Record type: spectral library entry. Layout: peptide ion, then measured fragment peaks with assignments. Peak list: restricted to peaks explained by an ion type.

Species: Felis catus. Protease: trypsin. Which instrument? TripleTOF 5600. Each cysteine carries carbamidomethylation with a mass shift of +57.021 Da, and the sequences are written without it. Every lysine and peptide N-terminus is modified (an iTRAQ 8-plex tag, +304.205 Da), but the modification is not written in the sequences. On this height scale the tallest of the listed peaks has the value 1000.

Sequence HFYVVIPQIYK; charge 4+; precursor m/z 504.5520
x:110.073; abundance:166; ann:Imm-H / x:136.077; abundance:896; ann:Imm-Y / x:226.120; abundance:508; ann:internal-PQ / x:305.215; abundance:239; ann:whole tag / x:339.200; abundance:40; ann:internal-IPQ
x:414.275; abundance:131; ann:a1+ / x:442.271; abundance:912; ann:b1+ / x:451.316; abundance:758; ann:y1+ / x:533.325; abundance:174; ann:y6++ / x:561.349; abundance:53; ann:a2+
x:589.338; abundance:947; ann:b2+ / x:614.380; abundance:557; ann:y2+ / x:724.412; abundance:239; ann:a3+ / x:727.463; abundance:89; ann:y3+ / x:734.397; abundance:36; ann:b3-H2O+
x:752.404; abundance:743; ann:b3+ / x:851.477; abundance:1000; ann:b4+ / x:950.542; abundance:628; ann:b5+ / x:1063.613; abundance:198; ann:b6+
Posterior probability: 99%

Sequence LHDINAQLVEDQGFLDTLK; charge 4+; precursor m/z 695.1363
x:102.054; abundance:144; ann:Imm-E / x:110.072; abundance:757; ann:Imm-H / x:305.212; abundance:425; ann:whole tag / x:418.304; abundance:281; ann:b1+ / x:451.313; abundance:1000; ann:y1+
x:548.795; abundance:252; ann:b7++ / x:555.359; abundance:183; ann:b2+ / x:564.392; abundance:198; ann:y2+ / x:605.346; abundance:309; ann:b8++ / x:665.443; abundance:147; ann:y3+
x:670.372; abundance:173; ann:b3+ / x:780.482; abundance:183; ann:y4+ / x:897.500; abundance:298; ann:b5+ / x:968.540; abundance:261; ann:b6+ / x:1096.615; abundance:512; ann:b7+
x:1308.767; abundance:140; ann:b9+
Posterior probability: 99%

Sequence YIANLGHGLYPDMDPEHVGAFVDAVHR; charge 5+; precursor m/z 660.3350
x:110.072; abundance:1000; ann:Imm-H / x:136.076; abundance:387; ann:Imm-Y / x:158.095; abundance:95; ann:y1-NH3+ / x:167.092; abundance:112; ann:internal-GH-CO / x:175.121; abundance:372; ann:y1+
x:185.091; abundance:64; ann:internal-PD-CO / x:195.090; abundance:139; ann:internal-GH / x:209.139; abundance:127; ann:internal-HV-CO / x:213.089; abundance:167; ann:internal-PD / x:227.105; abundance:96; ann:internal-PE
x:237.134; abundance:162; ann:internal-HV / x:252.112; abundance:66; ann:internal-GHG / x:267.111; abundance:96; ann:internal-EH / x:295.151; abundance:159; ann:y2-NH3+ / x:305.215; abundance:159; ann:whole tag
x:308.170; abundance:78; ann:internal-LGH / x:312.181; abundance:248; ann:y2+ / x:411.251; abundance:177; ann:y3+ / x:440.283; abundance:228; ann:a1+ / x:459.157; abundance:250; ann:internal-PDMD
x:468.271; abundance:678; ann:b1+ / x:482.285; abundance:559; ann:y4+ / x:537.296; abundance:83; ann:b7++ / x:581.356; abundance:178; ann:b2+ / x:591.290; abundance:90; ann:internal-PEHVGA
x:597.304; abundance:403; ann:y5+ / x:652.403; abundance:99; ann:b3+ / x:696.368; abundance:68; ann:y6+ / x:703.890; abundance:84; ann:b10++ / x:717.377; abundance:72; ann:y13++
x:766.432; abundance:163; ann:b4+ / x:843.451; abundance:65; ann:y7+ / x:851.534; abundance:58; ann:a5+ / x:879.528; abundance:132; ann:b5+ / x:936.556; abundance:301; ann:b6+
x:971.501; abundance:265; ann:y9+ / x:1070.589; abundance:98; ann:y10+ / x:1130.629; abundance:383; ann:b8+ / x:1243.709; abundance:174; ann:b9+ / x:1864.923; abundance:132; ann:b14+
Posterior probability: 99%

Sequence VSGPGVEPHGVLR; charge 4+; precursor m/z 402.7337
x:110.071; abundance:1000; ann:Imm-H / x:175.118; abundance:477; ann:y1+ / x:291.178; abundance:365; ann:y5++ / x:305.211; abundance:917; ann:whole tag / x:387.270; abundance:149; ann:y3+
x:395.225; abundance:238; ann:y7-H2O++ / x:482.270; abundance:187; ann:y9++ / x:491.313; abundance:165; ann:b2+ / x:522.277; abundance:120; ann:y10-NH3++ / x:581.342; abundance:268; ann:y5+
x:661.366; abundance:180; ann:y6-NH3+ / x:678.402; abundance:298; ann:y6+ / x:789.442; abundance:179; ann:y7-H2O+ / x:807.437; abundance:390; ann:y7+ / x:945.517; abundance:98; ann:y9-H2O+
x:963.542; abundance:395; ann:y9+
Posterior probability: 99%